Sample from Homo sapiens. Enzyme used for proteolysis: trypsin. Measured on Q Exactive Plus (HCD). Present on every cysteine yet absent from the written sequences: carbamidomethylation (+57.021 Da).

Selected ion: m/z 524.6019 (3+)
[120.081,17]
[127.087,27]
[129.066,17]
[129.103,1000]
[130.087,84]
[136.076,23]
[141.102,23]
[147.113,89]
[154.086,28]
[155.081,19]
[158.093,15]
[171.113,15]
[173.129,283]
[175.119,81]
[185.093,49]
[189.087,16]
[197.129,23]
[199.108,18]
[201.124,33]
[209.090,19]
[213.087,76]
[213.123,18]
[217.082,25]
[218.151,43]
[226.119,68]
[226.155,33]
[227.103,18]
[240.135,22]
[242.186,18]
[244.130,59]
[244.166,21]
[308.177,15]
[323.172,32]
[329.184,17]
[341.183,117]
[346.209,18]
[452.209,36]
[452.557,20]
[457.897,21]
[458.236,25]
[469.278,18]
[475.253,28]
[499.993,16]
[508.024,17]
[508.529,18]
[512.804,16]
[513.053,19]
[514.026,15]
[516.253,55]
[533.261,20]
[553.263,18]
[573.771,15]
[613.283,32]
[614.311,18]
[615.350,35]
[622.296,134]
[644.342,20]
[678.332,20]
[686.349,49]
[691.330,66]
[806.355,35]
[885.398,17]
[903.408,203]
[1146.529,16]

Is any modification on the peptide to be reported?
None to report.

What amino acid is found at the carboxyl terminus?
K (lysine).

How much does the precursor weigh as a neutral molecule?
1570.784 Da, obtained as 3 × (m/z − 1.00728).

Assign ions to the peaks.
147.113: y1
218.151: y2
346.209: y3
475.253: y4
691.330: y6
806.355: y7
903.408: y8
452.209: y8^2
516.253: y9^2
1146.529: y10
573.771: y10^2
622.296: y11^2
686.349: y12^2
457.897: y12^3
201.124: b2
129.103: y1-18
130.087: y1-17
329.184: y3-17
885.398: y8-18
173.129: a2
341.183: internal KPD
469.278: internal KPDK
553.263: internal PDKPD
458.236: y12^3 iso1

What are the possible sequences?
SLKPDKPDSEEQAK
Probability correct: 0.99